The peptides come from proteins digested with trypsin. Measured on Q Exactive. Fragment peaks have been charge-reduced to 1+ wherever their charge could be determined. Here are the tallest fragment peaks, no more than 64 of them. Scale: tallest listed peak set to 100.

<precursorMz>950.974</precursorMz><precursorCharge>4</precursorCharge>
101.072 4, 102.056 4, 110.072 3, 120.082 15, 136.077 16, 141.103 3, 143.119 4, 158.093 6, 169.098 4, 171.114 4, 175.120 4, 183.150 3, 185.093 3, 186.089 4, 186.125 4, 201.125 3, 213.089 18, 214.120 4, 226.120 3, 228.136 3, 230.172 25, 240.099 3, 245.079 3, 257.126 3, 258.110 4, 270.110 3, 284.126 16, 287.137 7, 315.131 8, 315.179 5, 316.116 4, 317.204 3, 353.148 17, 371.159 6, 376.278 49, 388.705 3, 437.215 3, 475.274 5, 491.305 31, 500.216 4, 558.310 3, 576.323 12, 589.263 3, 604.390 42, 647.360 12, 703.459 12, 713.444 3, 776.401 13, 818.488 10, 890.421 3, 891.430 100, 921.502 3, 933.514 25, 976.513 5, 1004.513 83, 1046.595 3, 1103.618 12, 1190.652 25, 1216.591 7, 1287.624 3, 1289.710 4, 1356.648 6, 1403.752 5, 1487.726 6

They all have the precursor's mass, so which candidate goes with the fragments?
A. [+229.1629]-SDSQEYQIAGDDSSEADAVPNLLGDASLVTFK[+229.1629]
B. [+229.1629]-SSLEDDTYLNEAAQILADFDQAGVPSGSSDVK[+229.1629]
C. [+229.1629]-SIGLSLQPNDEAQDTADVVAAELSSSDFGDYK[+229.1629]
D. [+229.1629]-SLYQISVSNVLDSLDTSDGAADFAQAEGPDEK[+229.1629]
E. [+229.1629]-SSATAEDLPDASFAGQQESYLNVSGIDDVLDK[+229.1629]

Best fit: E
For the b and y ions, the match counts are 2 for A, 2 for B, 2 for C, 2 for D and 20 for E.

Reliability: very strong, 99%
Interpreted peaks: 101.072 = imm Q, 102.056 = imm E, 120.082 = imm F, 136.077 = imm Y, 143.119 = internal GI-28, 158.093 = internal GQ-28, 171.114 = internal GI, 185.093 = internal PD-28, 186.089 = internal GQ, 186.125 = internal NV-28, 213.089 = internal PD, 214.120 = internal NV, 228.136 = internal LN, 230.172 = cleaved tag, 240.099 = internal QE-18, 245.079 = internal ED, 257.126 = internal QQ, 258.110 = internal QE, 284.126 = internal PDA, 316.116 = internal AED, 317.204 = b1, 371.159 = internal PDAS, 376.278 = y1, 475.274 = b3, 491.305 = y2, 558.310 = b4-18, 576.323 = b4, 589.263 = internal PDASFA, 604.390 = y3, 647.360 = b5, 703.459 = y4, 776.401 = b6, 818.488 = y5, 891.430 = b7, 933.514 = y6, 976.513 = a8, 1004.513 = b8, 1046.595 = y7, 1103.618 = y8, 1190.652 = y9, 1216.591 = b10, 1287.624 = b11, 1289.710 = y10, 1356.648 = b12-18, 1403.752 = y11